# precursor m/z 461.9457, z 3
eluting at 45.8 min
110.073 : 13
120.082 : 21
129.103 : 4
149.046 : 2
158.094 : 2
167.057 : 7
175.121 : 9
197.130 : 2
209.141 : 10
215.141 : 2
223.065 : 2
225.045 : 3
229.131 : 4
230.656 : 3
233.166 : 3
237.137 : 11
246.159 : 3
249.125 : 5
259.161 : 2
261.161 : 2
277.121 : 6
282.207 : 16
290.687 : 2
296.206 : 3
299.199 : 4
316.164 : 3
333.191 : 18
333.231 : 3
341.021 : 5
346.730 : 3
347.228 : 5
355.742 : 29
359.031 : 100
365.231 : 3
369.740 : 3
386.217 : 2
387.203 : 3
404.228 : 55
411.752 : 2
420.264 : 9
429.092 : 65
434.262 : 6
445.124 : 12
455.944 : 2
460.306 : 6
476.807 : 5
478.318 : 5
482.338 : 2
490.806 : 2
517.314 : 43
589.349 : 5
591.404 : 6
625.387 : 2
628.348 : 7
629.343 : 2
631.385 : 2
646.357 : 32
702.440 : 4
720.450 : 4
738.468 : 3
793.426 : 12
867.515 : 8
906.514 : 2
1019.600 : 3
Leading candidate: HVKLLFEIASAR, probability 99%
Protein match: Sorting nexin-20 (SNX20, Q7Z614)
Protein positions: 73-84
Species: Homo sapiens
Observed mass: 1382.815 Da
Order taken from the database: H1-V2
Assignments:
110.073 : 13 "H immonium"
120.082 : 21 "F immonium"
129.103 : 4 "unassigned"
149.046 : 2 "unassigned"
158.094 : 2 "y1-NH3"
167.057 : 7 "unassigned"
175.121 : 9 "y1"
197.130 : 2 "unassigned"
209.141 : 10 "a2"
215.141 : 2 "unassigned"
223.065 : 2 "unassigned"
225.045 : 3 "unassigned"
229.131 : 4 "y2-NH3"
230.656 : 3 "b4-H2O(2+)"
233.166 : 3 "int(LF-CO)"
237.137 : 11 "b2"
246.159 : 3 "y2"
249.125 : 5 "int(FE-CO)"
259.161 : 2 "y5(2+)"
261.161 : 2 "int(LF)"
277.121 : 6 "int(FE)"
282.207 : 16 "unassigned"
290.687 : 2 "unassigned"
296.206 : 3 "b5(2+)"
299.199 : 4 "unassigned"
316.164 : 3 "y3-NH3"
333.191 : 18 "y3"
333.231 : 3 "unassigned"
341.021 : 5 "unassigned"
346.730 : 3 "unassigned"
347.228 : 5 "unassigned"
355.742 : 29 "unassigned"
359.031 : 100 "unassigned"
365.231 : 3 "b3"
369.740 : 3 "b6(2+)"
386.217 : 2 "y4-H2O"
387.203 : 3 "y4-NH3"
404.228 : 55 "y4"
411.752 : 2 "unassigned"
420.264 : 9 "unassigned"
429.092 : 65 "unassigned"
434.262 : 6 "b7(2+)"
445.124 : 12 "unassigned"
455.944 : 2 "precursor-H2O(3+)"
460.306 : 6 "b4-H2O"
476.807 : 5 "unassigned"
478.318 : 5 "b4"
482.338 : 2 "unassigned"
490.806 : 2 "b8(2+)"
517.314 : 43 "y5"
589.349 : 5 "unassigned"
591.404 : 6 "b5"
625.387 : 2 "unassigned"
628.348 : 7 "y6-H2O"
629.343 : 2 "unassigned"
631.385 : 2 "unassigned"
646.357 : 32 "y6"
702.440 : 4 "unassigned"
720.450 : 4 "unassigned"
738.468 : 3 "b6"
793.426 : 12 "y7"
867.515 : 8 "b7"
906.514 : 2 "y8"
1019.600 : 3 "y9"

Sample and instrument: Species of origin: Homo sapiens. Digested with trypsin. Fragmentation technique: HCD.